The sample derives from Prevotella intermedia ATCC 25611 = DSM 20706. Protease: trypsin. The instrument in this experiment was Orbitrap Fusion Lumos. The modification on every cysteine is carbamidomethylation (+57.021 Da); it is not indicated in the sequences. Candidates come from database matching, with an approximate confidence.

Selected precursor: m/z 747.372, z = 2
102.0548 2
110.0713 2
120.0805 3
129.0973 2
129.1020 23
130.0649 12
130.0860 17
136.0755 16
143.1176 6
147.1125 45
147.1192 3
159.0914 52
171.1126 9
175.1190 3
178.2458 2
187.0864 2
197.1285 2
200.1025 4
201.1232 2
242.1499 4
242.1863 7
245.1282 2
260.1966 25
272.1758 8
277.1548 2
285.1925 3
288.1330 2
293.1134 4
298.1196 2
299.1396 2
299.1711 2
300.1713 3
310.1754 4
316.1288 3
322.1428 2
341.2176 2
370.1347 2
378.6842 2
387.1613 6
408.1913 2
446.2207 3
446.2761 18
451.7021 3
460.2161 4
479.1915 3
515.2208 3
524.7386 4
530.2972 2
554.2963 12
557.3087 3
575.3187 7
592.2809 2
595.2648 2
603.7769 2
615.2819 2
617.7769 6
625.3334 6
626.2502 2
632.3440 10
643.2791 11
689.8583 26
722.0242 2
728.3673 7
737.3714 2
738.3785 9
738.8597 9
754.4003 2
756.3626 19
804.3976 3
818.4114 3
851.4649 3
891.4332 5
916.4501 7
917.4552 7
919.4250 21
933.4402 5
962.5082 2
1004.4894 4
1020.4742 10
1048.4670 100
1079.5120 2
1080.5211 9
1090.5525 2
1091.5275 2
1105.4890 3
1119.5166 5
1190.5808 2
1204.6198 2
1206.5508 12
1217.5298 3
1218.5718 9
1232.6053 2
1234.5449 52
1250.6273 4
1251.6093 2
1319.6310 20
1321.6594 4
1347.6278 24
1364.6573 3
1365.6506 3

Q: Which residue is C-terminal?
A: K, that is, lysine.

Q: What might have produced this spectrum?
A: DDRQQLYEWLK, probability 99%

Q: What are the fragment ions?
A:
immonium E 102.0548
y(1)-H2O 129.1020
y(1)-NH3 130.0860
immonium Y 136.0755
y(1) 147.1125
immonium W 159.0914
y(2)-H2O 242.1863
y(2) 260.1966
internal WL-CO 272.1758
internal LY 277.1548
internal EW-CO 288.1330
internal YE 293.1134
internal EW-H2O 298.1196
internal WL 300.1713
internal EW 316.1288
b(5) 2+ 322.1428
b(3)-NH3 370.1347
b(6) 2+ 378.6842
b(3) 387.1613
y(3) 446.2761
b(7)-NH3 2+ 451.7021
b(7) 2+ 460.2161
internal YEW 479.1915
b(4) 515.2208
b(8) 2+ 524.7386
y(8) 2+ 554.2963
y(4)-H2O 557.3087
y(4) 575.3187
a(5) 615.2819
b(9) 2+ 617.7769
b(5)-NH3 626.2502
y(9) 2+ 632.3440
b(5) 643.2791
y(10) 2+ 689.8583
a(6) 728.3673
y(5) 738.3785
parent-NH3 2+ 738.8597
b(6) 756.3626
y(6) 851.4649
a(7) 891.4332
b(7) 919.4250
a(8) 1020.4742
b(8) 1048.4670
y(8)-NH3 1090.5525
a(9) 1206.5508
b(9)-NH3 1217.5298
b(9) 1234.5449
a(10) 1319.6310
b(10) 1347.6278
Probable co-eluting peptide: VAAGLYYQAPFYK (2+), giving b(2) 171.1126, b(3) 242.1499, b(4) 299.1711, y(2) 310.1754, y(5) 625.3334, y(7) 916.4501, y(8) 1079.5120